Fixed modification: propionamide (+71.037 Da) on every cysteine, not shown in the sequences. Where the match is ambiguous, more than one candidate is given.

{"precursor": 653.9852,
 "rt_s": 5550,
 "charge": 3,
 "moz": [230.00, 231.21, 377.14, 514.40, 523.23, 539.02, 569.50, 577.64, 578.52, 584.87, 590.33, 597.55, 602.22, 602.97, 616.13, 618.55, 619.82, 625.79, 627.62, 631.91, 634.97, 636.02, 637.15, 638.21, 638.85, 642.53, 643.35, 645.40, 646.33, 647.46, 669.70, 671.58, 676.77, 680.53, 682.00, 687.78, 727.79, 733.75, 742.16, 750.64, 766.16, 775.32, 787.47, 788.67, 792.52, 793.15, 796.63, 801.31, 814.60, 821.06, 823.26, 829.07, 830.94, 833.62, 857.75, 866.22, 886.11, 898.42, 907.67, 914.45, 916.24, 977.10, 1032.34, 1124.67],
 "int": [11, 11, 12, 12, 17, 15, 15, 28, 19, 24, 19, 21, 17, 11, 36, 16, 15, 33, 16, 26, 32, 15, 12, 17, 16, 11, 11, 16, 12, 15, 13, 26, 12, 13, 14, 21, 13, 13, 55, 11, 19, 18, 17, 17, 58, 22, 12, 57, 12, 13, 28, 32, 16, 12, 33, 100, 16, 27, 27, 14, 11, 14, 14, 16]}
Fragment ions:
| m/z | ion |
|---|---|
| 866.22 | y_14++ |
| 792.52 | y_13++ or b_6+ |
| 801.31 | b_13++ |
| 742.16 | y_12++ |
| 616.13 | y_15+++ |
| 857.75 | b_14++ |
| 907.67 | b_15++ |
| 584.87 | y_10++ |
| 775.32 | b_6-NH3+ |
| 787.47 | y_7+ |
| 377.14 | b_3+ |
| 230.00 | b_2+ |
Likeliest peptide: NDFTWKHDEELADLVK
Conf.: confident, 99%
Chemical formula: C88H130N22O29
Backbone bonds with an ion: 9 of 15
Protein: 4-hydroxy-3-methylbut-2-enyl diphosphate reductase (ispH, A0A2A5TA71)
Protein positions: 354-369
Order not shown by the fragments: W5-K6, H7-E9, E10-D13

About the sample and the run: In terms of species, the sample is from Eubacterium maltosivorans. Recorded for this sample: material: cells; time: late exponential phase. Enzyme used for proteolysis: trypsin. The instrument in this experiment was LTQ Orbitrap; ions were fragmented by CID. Low-resolution MS/MS; allow 0.5 m/z on fragment masses.